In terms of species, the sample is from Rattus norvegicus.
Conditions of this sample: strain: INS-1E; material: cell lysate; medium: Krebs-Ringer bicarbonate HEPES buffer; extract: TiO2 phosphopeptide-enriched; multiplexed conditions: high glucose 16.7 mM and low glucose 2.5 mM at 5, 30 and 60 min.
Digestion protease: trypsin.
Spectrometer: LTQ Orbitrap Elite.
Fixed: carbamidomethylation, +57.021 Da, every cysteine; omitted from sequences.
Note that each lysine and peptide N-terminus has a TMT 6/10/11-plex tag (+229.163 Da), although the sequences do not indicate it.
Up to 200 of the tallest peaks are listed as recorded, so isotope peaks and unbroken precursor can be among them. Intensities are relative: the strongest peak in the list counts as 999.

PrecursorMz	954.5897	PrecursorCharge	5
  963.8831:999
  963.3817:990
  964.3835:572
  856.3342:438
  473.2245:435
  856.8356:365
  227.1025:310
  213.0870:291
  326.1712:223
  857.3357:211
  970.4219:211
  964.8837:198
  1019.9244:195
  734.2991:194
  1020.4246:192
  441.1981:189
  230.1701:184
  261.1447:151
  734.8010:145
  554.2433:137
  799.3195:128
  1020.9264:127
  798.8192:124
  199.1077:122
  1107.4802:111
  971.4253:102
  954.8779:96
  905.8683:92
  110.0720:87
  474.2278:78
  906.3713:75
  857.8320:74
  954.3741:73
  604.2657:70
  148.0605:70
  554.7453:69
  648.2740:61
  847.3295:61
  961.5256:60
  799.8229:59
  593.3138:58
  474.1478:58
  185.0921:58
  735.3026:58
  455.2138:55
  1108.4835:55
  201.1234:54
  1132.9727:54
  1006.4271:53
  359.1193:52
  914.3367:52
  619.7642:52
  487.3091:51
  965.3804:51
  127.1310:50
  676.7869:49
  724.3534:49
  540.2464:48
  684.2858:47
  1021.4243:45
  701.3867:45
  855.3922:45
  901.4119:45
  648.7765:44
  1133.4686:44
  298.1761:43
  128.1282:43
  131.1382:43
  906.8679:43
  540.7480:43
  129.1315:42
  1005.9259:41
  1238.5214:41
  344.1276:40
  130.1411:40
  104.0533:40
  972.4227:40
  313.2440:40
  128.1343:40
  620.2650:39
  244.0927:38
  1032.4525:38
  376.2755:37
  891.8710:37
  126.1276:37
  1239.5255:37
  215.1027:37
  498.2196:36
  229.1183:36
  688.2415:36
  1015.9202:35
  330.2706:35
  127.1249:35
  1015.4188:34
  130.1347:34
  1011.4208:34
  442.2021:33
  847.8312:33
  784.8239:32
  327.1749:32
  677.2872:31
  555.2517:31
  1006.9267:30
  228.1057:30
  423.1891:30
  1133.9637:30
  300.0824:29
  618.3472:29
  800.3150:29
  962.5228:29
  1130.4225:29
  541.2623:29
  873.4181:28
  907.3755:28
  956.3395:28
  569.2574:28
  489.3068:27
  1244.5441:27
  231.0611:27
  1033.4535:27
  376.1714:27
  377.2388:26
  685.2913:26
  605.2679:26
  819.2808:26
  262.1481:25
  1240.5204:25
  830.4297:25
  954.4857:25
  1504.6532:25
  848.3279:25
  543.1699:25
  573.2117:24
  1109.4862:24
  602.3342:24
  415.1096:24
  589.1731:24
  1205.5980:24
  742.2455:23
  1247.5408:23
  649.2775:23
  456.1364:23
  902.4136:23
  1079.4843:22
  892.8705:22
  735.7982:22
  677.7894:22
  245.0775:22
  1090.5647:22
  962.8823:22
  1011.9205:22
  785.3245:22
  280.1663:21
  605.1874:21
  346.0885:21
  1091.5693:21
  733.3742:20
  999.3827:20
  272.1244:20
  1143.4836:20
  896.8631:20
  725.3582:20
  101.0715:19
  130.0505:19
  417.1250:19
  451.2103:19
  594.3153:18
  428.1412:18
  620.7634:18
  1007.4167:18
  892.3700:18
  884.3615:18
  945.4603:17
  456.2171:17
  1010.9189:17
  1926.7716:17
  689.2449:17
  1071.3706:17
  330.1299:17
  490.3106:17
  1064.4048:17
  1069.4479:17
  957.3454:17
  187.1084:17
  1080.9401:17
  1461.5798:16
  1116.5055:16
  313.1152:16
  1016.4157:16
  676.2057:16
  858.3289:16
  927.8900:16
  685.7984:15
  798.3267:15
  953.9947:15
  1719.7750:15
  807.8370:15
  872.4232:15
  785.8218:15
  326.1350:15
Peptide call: FSEMMDHMGGDEDVDLPEVDGADDDSQDS(ph)DDEKMPDLE - 65% / FSEMMDHMGGDEDVDLPEVDGADDDS(ph)QDSDDEKMPDLE - 30%
Same sequence; the site is what is uncertain.
Precursor neutral mass: 4767.912 Da
Peak assignments for the leading candidate: 101.0715 (Q immonium), 104.0533 (M immonium), 110.0720 (H immonium), 126.1276 (tag reporter), 127.1249 (tag reporter), 127.1310 (tag reporter), 128.1282 (tag reporter), 128.1343 (tag reporter), 129.1315 (tag reporter), 130.0505 (y1-H2O), 130.1347 (tag reporter), 130.1411 (tag reporter), 131.1382 (tag reporter), 148.0605 (y1), 185.0921 (int. PD-CO), 187.1084 (int. DV-CO), 199.1077 (int. PE-CO), 201.1234 (int. DL-CO), 213.0870 (int. PD), 215.1027 (int. DV), 227.1025 (int. PE), 228.1057 (int. PE 13C), 229.1183 (int. DL), 230.1701 (tag ion), 231.0611 (int. DD), 244.0927 (int. QD), 245.0775 (int. DE), 261.1447 (y2), 262.1481 (y2 13C), 272.1244 (int. VDG), 326.1712 (int. DLP), 327.1749 (int. DLP 13C), 330.1299 (int. DVD), 344.1276 (int. MPD), 346.0885 (int. DDD), 359.1193 (int. GGDE), 376.1714 (y3), 377.2388 (b1), 417.1250 (int. GDED), 441.1981 (int. PEVD), 442.2021 (int. PEVD 13C), 455.2138 (y4-H2O), 456.2171 (y4-H2O 13C), 473.2245 (y4), 474.2278 (y4 13C), 487.3091 (int. EK), 489.3068 (int. KM), 490.3106 (int. KM 13C), 498.2196 (int. PEVDG), 554.2433 (b7++), 554.7453 (b7++ 13C), 555.2517 (b7++ 13C2), 569.2574 (int. PEVDGA), 593.3138 (b3), 594.3153 (b3 13C), 602.3342 (int. DEK), 604.2657 (y5), 605.2679 (y5 13C), 618.3472 (int. EKM), 619.7642 (b8++), 620.2650 (b8++ 13C), 620.7634 (b8++ 13C2), 648.2740 (b9++), 648.7765 (b9++ 13C), 649.2775 (b9++ 13C2), 676.7869 (b10++), 677.2872 (b10++ 13C), 677.7894 (b10++ 13C2), 701.3867 (int. KMPD), 724.3534 (b4), 725.3582 (b4 13C), 733.3742 (int. DEKM), 734.2991 (b11++), 734.8010 (b11++ 13C), 735.3026 (b11++ 13C2), 735.7982 (b11++ 13C3), 798.8192 (b12++), 799.3195 (b12++ 13C), 799.8229 (b12++ 13C2), 847.3295 (b13-H2O++), 847.8312 (b13-H2O++ 13C), 848.3279 (b13-H2O++ 13C2), 855.3922 (b5), 856.3342 (b13++), 856.8356 (b13++ 13C), 857.3357 (b13++ 13C2), 857.8320 (b13++ 13C3), 896.8631 (b14-H2O++), 905.8683 (b14++), 906.3713 (b14++ 13C), 906.8679 (b14++ 13C2), 907.3755 (b14++ 13C3), 961.5256 (y6), 962.5228 (y6 13C), 963.3817 (b15++), 963.8831 (b15++ 13C), 964.3835 (b15++ 13C2), 964.8837 (b15++ 13C3), 970.4219 (b6), 971.4253 (b6 13C), 972.4227 (b6 13C2), 1010.9189 (b16-H2O++), 1011.4208 (b16-H2O++ 13C), 1011.9205 (b16-H2O++ 13C2), 1019.9244 (b16++), 1020.4246 (b16++ 13C), 1020.9264 (b16++ 13C2), 1021.4243 (b16++ 13C3), 1079.4843 (a7), 1090.5647 (y7), 1091.5693 (y7 13C), 1107.4802 (b7), 1108.4835 (b7 13C), 1109.4862 (b7 13C2), 1132.9727 (b18++), 1133.4686 (b18++ 13C), 1133.9637 (b18++ 13C2), 1205.5980 (y8), 1238.5214 (b8), 1239.5255 (b8 13C), 1240.5204 (b8 13C2)